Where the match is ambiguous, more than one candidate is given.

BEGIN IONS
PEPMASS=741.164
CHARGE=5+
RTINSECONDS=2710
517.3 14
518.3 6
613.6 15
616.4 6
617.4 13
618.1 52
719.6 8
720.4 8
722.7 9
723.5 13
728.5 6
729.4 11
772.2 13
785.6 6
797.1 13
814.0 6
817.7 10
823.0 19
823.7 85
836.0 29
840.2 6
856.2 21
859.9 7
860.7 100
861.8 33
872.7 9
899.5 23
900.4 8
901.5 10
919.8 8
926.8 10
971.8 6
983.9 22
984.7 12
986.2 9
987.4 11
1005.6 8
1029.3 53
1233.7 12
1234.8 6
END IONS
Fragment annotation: {"517.3": "y4", "616.4": "y5 +V", "860.7": "y7 +N[Deamidated]E", "797.1": "y13 2+", "823.7": "y22 3+", "899.5": "y24 3+ +LD", "1233.7": "b11", "617.4": "b11 2+", "859.9": "b24 3+", "1029.3": "b28 3+", "728.5": "y6-NH3", "518.3": "y4 iso1", "861.8": "y7 iso1"}
Top candidate: VYVSLKESVLDPQGSAVQHALHSMTYN[Deamidated]EVQDVR with an M+1 precursor, toss-up; VYVSLKESVLDPQGSAVQ[Deamidated]HALHSMTYN[Deamidated]EVQDVR, long shot; VYVSLKESVLDPQ[Deamidated]GSAVQHALHSMTYN[Deamidated]EVQDVR, long shot; VYVSLKESVLDPQ[Deamidated]GSAVQ[Deamidated]HALHSMTYNEVQDVR, long shot
Observed mass: 3700.784 Da (M+1 peak)

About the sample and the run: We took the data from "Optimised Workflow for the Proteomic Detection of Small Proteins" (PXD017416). Organism: Bacillus subtilis subsp. subtilis str. 168. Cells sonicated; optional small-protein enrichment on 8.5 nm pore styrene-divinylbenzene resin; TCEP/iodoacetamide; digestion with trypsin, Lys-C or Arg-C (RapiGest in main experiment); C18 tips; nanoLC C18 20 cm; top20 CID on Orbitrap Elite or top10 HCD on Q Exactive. Cleaved with trypsin. The spectra were recorded with CID fragmentation. Fragment m/z values are accurate only to about 0.5.